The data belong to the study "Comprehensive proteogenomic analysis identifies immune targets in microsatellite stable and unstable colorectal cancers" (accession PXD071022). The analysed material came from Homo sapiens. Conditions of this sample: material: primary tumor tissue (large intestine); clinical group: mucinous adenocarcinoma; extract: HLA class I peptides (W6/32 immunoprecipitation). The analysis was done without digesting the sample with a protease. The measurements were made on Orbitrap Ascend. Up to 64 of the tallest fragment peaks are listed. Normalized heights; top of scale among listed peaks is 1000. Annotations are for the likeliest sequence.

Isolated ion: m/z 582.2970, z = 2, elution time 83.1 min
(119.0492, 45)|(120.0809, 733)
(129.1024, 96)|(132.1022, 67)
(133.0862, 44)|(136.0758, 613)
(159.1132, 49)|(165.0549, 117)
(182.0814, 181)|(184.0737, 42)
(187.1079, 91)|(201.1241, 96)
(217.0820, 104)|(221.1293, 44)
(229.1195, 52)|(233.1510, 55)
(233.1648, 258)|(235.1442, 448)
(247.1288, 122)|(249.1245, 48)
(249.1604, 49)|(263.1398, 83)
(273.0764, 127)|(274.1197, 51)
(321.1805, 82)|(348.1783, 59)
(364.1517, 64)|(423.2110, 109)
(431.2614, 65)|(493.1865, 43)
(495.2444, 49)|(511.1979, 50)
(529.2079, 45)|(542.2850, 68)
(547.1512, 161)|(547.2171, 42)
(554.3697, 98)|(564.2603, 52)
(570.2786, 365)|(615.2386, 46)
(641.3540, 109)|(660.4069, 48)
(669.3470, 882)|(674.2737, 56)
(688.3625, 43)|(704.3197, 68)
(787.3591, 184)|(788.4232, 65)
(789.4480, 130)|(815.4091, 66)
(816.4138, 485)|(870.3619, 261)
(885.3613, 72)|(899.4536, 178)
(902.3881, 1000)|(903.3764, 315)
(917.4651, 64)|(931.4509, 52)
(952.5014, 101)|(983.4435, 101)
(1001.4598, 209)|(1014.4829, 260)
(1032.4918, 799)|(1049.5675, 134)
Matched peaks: 132.10 [y1 +I] | 247.13 [y2 +D] | 348.18 [y3 +T] | 495.24 [y4 +F] | 423.21 [b3 +REH] | 570.28 [b4 +F] | 669.35 [b5 +V] | 816.41 [b6 +F] | 917.47 [b7 +T] | 1032.49 [b8 +D] | 229.12 [y2-H2O] | 899.45 [b7-H2O] | 1014.48 [b8-H2O] | 542.29 [a4] | 641.35 [a5] | 788.42 [a6] | 364.15 [FTD internal] | 120.08 [Imm-F]
Proposed peptides:
#1 REHFVFTDI: almost certain
Mods: none
Share of listed intensity explained: 42%
Cleavages seen: 6 of 8
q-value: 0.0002
Protein's organism: Homo sapiens